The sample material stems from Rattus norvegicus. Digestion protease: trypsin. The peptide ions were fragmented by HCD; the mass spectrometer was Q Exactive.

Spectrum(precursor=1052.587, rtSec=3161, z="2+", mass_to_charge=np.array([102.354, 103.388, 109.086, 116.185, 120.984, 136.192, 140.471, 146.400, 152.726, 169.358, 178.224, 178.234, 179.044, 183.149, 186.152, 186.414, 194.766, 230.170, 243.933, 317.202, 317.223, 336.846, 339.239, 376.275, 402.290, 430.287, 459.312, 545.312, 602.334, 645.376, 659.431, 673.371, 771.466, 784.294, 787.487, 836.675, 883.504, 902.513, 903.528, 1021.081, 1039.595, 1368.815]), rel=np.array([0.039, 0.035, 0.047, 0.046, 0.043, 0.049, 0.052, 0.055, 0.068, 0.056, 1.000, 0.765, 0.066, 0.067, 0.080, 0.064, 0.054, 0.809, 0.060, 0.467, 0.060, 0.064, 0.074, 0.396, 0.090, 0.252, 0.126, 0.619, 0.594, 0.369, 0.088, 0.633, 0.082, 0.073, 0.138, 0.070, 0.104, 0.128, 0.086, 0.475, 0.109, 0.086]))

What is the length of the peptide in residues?
Residue count: 16.

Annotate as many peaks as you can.
376.275  y1+
317.202  b1+
430.287  b2+
545.312  b3+
602.334  b4+
673.371  b5+
883.504  b7+
1039.595  b9+
459.312  y2-CH4SO+
659.431  y4-CH4SO+
787.487  y5-CH4SO+
902.513  y6-CH4SO+
402.290  a2+
645.376  a5+
230.170  whole tag

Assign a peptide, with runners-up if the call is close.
{"[TMT6plex]-SLDGAPIGVVDQSLM[Oxidation]K[TMT6plex]": "high, 99%"}